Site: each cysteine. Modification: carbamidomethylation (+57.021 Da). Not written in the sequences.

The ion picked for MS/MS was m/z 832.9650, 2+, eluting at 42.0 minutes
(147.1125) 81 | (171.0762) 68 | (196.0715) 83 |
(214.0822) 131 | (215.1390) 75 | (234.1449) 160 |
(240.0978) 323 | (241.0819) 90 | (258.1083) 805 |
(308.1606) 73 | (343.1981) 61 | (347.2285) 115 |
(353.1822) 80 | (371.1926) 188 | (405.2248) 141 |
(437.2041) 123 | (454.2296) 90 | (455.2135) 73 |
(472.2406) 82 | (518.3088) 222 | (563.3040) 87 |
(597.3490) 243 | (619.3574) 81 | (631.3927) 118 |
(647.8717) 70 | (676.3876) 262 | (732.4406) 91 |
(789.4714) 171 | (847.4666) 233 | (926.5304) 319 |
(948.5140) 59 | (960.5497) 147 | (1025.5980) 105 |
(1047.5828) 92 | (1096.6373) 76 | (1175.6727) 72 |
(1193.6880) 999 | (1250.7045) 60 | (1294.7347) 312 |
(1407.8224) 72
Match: [+42.0106]-TNITPAVHIITDLSK (0.80); or anything else (0.20)
Measured neutral mass: 1663.915 Da
Peak labels: 147.11 [y1], 215.14 [internal IT], 234.14 [y2], 240.10 [b2-H2O], 241.08 [b2-NH3], 258.11 [b2], 343.20 [a3], 347.23 [y3], 353.18 [b3-H2O], 371.19 [b3], 405.22 [internal PAVH], 454.23 [b4-H2O], 455.21 [b4-NH3], 472.24 [b4], 518.31 [internal PAVHI], 563.30 [y5], 597.35 [y11²⁺], 631.39 [internal PAVHII], 647.87 [y12²⁺], 676.39 [y6], 789.47 [y7], 926.53 [y8], 1025.60 [y9], 1096.64 [y10], 1175.67 [y11-H2O], 1193.69 [y11], 1294.73 [y12], 1407.82 [y13]

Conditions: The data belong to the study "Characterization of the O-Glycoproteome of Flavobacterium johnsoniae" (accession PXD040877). The analysed material came from Flavobacterium johnsoniae UW101. Sample conditions: strain: UW101; extract: SDS-PAGE gel bands, trypsin digest. Proteins were proteolysed with trypsin. The instrument in this experiment was Orbitrap Fusion Lumos.